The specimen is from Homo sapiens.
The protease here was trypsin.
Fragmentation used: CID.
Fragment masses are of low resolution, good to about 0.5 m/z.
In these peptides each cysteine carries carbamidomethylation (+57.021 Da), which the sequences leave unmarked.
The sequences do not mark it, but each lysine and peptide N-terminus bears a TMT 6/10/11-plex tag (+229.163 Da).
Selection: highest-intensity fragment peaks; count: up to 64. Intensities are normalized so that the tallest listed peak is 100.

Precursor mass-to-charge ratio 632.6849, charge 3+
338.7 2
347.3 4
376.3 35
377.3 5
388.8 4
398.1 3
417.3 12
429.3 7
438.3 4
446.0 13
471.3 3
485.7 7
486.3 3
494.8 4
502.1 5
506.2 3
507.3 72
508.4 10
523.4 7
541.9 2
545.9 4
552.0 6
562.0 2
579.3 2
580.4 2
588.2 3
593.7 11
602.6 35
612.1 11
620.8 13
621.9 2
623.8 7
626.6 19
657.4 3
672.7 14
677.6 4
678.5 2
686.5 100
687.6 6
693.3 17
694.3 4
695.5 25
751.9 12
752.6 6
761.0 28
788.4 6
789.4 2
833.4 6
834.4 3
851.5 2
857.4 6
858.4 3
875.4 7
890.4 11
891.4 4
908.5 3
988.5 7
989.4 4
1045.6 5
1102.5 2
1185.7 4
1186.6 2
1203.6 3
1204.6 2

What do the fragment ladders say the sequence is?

Precursor m/z = 632.6849, charge = 3+, neutral mass = 1895.033 Da.

For the y series, read from the C-terminus and start from water plus a proton (19.018):
y1 376.3: +357.3 = K(+229.16)
y2 507.3: +131.0 = M
y3 693.3: +186.0 = W
y5 851.5: +158.2 = perhaps A + S, or G + T (order unknown)
y6 908.5: +57.0 = G
Taking the last y ion from MH+ leaves 987.5 = residues left unassigned

The b series goes from the N-terminus, and its starting value is a proton (1.007):
b2 471.3: +470.3 = perhaps L/I + Q, after taking off the terminal +229.16 (order unknown)
b3 657.4: +186.1 = W
b4 788.4: +131.0 = M
b5 875.4: +87.0 = S
b6 988.5: +113.1 = L/I
b7 1045.6: +57.1 = G
b8 1102.5: +56.9 = G
b9 1203.6: +101.1 = T
From the last b ion up to MH+ less water: 674.4 = residues left unassigned

Together the steps give {470.3}WMSLGGTWMK, with each open stretch written as its mass. Each L may be isoleucine.

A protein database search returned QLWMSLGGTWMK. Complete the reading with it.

The gap of 470.3 is [+229.1629]-QL, calculated 470.306.
Total: 1895.020 Da calculated, 1895.033 Da from the precursor.

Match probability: 0.99
Identified fragments:
* 376.3 = y1
* 507.3 = y2
* 693.3 = y3
* 851.5 = y5
* 908.5 = y6
* 620.8 = y9 2+
* 471.3 = b2
* 657.4 = b3
* 788.4 = b4
* 875.4 = b5
* 988.5 = b6
* 494.8 = b6 2+
* 1045.6 = b7
* 1102.5 = b8
* 1203.6 = b9
* 602.6 = b9 2+
* 695.5 = b10 2+
* 833.4 = y5-H2O
* 890.4 = y6-H2O
* 857.4 = b5-H2O
* 686.5 = b10-H2O 2+
* 751.9 = b11-H2O 2+
* 446.0 = y6-H2O 2+ or y6-NH3 2+
* 593.7 = b9-H2O 2+ or b9-NH3 2+
* 761.0 = b11 2+ or y11-H2O 2+
* 626.6 = prec-H2O 3+
* 377.3 = y1 iso1
* 508.4 = y2 iso1
* 694.3 = y3 iso1
* 789.4 = b4 iso1
* 989.4 = b6 iso1
* 1204.6 = b9 iso1